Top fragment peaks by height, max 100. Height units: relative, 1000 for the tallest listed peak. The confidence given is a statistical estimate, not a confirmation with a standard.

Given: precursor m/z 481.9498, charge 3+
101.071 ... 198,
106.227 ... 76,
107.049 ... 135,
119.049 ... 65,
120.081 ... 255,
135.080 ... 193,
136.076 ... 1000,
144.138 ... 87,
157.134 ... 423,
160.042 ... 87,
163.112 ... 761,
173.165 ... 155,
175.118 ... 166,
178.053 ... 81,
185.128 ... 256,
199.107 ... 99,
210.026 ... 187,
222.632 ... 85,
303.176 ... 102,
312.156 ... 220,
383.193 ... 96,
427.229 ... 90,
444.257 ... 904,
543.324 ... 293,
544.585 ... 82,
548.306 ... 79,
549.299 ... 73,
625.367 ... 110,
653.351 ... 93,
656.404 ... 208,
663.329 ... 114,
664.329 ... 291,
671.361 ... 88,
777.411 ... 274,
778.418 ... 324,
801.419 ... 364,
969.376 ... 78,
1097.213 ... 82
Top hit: LAIAQQYLVPTAR (99%)
Error: +2.1 ppm; Intensity explained: 46%; Cleavages seen: 6 of 12; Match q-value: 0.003; Residues the ladder does not order: L1-A2, I3-Q6, P10-A12
Interpreted peaks: 175.118 [y1], 444.257 [y4], 222.632 [y4²⁺], 543.324 [y5], 656.404 [y6], 185.128 [b2], 625.367 [b6], 427.229 [y4-NH3], 157.134 [a2], 199.107 [int PT], 101.071 [immonium Q], 136.076 [immonium Y]

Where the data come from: Peptides were generated by digestion with trypsin. Run on Q Exactive, fragmented with HCD.